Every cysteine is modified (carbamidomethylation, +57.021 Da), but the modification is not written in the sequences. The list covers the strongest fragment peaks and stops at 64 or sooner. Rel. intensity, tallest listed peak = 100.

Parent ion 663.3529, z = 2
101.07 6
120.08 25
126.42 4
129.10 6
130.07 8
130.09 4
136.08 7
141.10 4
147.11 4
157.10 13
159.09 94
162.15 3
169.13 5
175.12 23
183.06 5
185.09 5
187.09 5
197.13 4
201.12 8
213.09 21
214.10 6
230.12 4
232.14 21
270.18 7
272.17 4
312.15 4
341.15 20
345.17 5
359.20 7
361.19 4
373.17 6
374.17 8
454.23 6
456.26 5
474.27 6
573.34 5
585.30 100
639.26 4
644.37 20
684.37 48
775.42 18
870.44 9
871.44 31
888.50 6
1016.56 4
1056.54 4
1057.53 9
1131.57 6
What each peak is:
175.12,y1 +R
272.17,y2 +P
359.20,y3 +S
585.30,y5 +PE
684.37,y6 +V
1056.54,y8 +WW
157.10,b2 +VG
270.18,b3 +I
456.26,b4 +W
129.10,a2
169.13,internal VP-CO
185.09,internal SP
197.13,internal VP
345.17,internal WW-CO
373.17,internal WW
159.09,imm(W)
Match: VGIWWVPESPR (0.99)
Chemical formula: C64H92N16O15
Precursor neutral mass: 1324.691 Da
Peptide ends: one end was not made by the enzyme
Stretches of unproven order: V1-G2, P7-E8

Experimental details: The biological source of the sample is Sordaria macrospora. Proximity labeling (BioID) with a smaller miniTurboID biotin ligase was tested in the filamentous fungus Sordaria macrospora, using the STRIPAK interactor SCI1 as bait. Strains expressing SCI1-TurboID, SCI1-miniTurboID (complementing a sci1 deletion) or free TurboID (control) were grown in three biological replicates, and biotinylated proteins were enriched and identified by label-free LC-MS. The sample: material: mycelium, biotin affinity-enriched proteins; medium: Biomalt maize medium. enzyme=trypsin. Spectra from Q Exactive HF. The peak lists were processed by MaxQuant, which moves fragments of known charge to their 1+ m/z.